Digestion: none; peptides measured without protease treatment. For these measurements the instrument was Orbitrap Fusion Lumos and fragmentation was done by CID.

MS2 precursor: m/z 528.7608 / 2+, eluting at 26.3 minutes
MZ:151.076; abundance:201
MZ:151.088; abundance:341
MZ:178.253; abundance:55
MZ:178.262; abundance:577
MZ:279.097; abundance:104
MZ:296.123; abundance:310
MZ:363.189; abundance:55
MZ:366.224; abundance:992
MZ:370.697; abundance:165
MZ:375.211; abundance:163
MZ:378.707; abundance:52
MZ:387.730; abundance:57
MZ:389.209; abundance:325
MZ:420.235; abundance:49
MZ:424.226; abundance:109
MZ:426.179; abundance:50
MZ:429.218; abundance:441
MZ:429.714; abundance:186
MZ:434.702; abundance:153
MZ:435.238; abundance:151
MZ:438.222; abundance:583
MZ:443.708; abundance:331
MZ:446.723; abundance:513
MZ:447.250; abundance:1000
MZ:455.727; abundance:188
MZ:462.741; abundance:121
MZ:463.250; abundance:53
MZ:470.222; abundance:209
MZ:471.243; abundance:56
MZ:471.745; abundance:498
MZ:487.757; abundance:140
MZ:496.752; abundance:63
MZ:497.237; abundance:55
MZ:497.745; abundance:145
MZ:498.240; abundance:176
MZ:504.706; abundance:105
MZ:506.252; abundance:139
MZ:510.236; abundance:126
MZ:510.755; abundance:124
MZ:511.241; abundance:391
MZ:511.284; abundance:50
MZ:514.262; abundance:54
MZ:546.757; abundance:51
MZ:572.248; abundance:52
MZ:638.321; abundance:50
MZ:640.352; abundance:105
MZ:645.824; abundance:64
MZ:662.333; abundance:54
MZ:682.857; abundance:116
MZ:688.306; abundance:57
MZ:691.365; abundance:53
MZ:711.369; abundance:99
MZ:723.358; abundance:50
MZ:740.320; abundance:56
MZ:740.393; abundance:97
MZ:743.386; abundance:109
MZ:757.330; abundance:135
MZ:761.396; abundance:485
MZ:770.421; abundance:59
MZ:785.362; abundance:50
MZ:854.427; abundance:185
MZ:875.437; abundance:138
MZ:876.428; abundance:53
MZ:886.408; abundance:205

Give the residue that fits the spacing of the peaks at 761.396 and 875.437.
Here the gap is 114.041, a match for asparagine (N) with its residue mass of 114.043.

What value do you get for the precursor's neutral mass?
1055.507 Da, i.e. (m/z − 1.00728) × 2.

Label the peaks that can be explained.
y2+ +NY 296.123
y5+ +RSV 638.321
y6+ +M(ox) 785.362
y7+ +T 886.408
y7++ 443.708
b6+ 662.333
b7+ +V 761.396
b8+ +N 875.437
b8++ 438.222
y2-NH3+ 279.097
y7-H2O++ 434.702
y8-H2O++ 470.222
b7-H2O+ 743.386
b8-H2O++ 429.218
b8-NH3++ 429.714

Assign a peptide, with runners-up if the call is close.
VATM(ox)RSVNY (0.99)

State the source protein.
Conserved oligomeric Golgi complex subunit 7 (COG7, P83436), residues 762 to 770.

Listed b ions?
b6, b7 and b8.

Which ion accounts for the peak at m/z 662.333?
The peak at m/z 662.333 is the ion b6+, which here means the first 6 residues (VATMRS), charge 1+.

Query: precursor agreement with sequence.
+0.1 ppm, based on a calculated m/z of 528.7608.